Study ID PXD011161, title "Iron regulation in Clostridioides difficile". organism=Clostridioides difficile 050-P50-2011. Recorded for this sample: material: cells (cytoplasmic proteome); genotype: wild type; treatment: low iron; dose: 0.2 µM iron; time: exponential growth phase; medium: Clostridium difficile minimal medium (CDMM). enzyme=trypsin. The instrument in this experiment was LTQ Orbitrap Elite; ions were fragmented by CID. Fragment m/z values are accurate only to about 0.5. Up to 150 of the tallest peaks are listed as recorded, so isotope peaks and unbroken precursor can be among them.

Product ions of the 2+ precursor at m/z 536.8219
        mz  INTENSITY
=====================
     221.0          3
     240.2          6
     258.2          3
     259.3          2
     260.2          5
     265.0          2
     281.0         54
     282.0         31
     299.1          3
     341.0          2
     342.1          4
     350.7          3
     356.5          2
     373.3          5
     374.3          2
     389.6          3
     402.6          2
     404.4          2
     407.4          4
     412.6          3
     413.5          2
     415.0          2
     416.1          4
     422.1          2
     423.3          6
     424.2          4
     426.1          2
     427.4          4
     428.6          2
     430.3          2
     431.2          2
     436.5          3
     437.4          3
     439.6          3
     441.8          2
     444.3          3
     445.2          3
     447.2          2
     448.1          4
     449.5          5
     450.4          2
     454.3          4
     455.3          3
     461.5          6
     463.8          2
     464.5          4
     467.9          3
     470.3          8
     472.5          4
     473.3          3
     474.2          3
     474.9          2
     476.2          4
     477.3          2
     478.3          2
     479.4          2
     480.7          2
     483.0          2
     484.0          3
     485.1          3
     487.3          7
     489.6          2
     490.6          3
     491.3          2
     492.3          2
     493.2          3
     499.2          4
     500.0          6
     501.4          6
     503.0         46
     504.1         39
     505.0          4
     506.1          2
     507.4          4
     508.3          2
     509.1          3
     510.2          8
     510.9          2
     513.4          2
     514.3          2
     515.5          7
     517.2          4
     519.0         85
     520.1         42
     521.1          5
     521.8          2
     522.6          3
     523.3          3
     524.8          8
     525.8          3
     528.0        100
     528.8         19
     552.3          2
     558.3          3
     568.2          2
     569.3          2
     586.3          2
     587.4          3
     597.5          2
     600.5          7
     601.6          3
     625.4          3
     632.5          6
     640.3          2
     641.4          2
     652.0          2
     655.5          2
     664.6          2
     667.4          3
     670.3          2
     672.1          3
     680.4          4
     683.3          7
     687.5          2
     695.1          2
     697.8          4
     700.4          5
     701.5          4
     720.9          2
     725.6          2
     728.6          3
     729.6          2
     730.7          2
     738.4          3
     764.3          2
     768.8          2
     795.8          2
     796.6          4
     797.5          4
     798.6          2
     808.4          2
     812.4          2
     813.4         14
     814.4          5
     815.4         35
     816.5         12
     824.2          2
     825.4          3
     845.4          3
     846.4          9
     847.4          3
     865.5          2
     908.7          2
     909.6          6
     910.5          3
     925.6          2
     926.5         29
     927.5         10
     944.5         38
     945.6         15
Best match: KESQINLIK
Estimated probability: 99%
Mods: none
Molecular formula: C47H85N13O15
Theoretical neutral mass: 1071.6288 Da
Mass error: +0.4 ppm
Explained intensity: 31%
Backbone bonds with an ion: 7 of 8
Species: Clostridioides difficile
Measured neutral mass: 1071.629 Da
Order not fixed by the main ion series: S3-Q4
Fragment assignments: 528.0 is precursor-H2O++ | 944.5 is y8 | 815.4 is y7 | 926.5 is b8 | 945.6 is y8 isotope | 813.4 is b7 | 816.5 is y7 isotope | 470.3 is y4-NH3 | 683.3 is b6-NH3 | 600.5 is y5 | 487.3 is y4 | 240.2 is b2-H2O | 260.2 is y2 | 700.4 is b6 | 814.4 is b7 isotope | 373.3 is y3 | 797.5 is y7-H2O | 601.6 is y5 isotope | 258.2 is b2 | 798.6 is y7-H2O isotope | 374.3 is y3 isotope